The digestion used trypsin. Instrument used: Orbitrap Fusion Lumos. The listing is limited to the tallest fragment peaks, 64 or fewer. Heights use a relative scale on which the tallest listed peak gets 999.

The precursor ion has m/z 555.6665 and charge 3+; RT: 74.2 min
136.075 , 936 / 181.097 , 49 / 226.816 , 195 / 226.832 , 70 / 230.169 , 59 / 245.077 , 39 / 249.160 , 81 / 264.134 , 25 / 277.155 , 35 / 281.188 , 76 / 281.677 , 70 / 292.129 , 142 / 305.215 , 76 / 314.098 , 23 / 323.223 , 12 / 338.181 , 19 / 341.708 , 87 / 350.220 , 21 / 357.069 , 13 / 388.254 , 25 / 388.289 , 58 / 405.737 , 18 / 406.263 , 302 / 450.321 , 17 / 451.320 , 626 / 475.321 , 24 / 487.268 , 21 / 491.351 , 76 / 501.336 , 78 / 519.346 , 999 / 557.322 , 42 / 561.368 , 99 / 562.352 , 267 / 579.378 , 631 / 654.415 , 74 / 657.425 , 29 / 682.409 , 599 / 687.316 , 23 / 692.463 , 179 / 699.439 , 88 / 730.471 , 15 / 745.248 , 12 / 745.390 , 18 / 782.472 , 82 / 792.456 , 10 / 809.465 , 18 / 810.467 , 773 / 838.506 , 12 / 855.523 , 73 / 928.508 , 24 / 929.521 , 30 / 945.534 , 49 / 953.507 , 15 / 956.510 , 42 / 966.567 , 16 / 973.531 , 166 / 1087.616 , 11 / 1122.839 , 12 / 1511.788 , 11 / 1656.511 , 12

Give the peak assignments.
519.346 b2, 136.075 imm Y, 810.467 b4, 579.378 y2, 451.320 y1, 682.409 b3, 406.263 b1, 562.352 y2-17, 692.463 y3, 973.531 b5, 292.129 int(YQ), 561.368 y2-18, 782.472 a4, 249.160 int(IY-28), 501.336 b2-18, 491.351 a2, 305.215 intact tag, 654.415 a3, 855.523 y4, 281.677 y2-17^2+, 945.534 a5, 956.510 b5-17, 277.155 int(IY), 264.134 int(YQ-28), 966.567 y5-17, 838.506 y4-17, 792.456 b4-18

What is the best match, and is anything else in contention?
[TMTpro]-TIYQYLQK[TMTpro] [99%]

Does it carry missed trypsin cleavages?
None.

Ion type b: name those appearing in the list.
b1, b2, b3, b4 and b5.

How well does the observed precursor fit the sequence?
The deviation from the calculated m/z of 555.6671 is -1.1 ppm.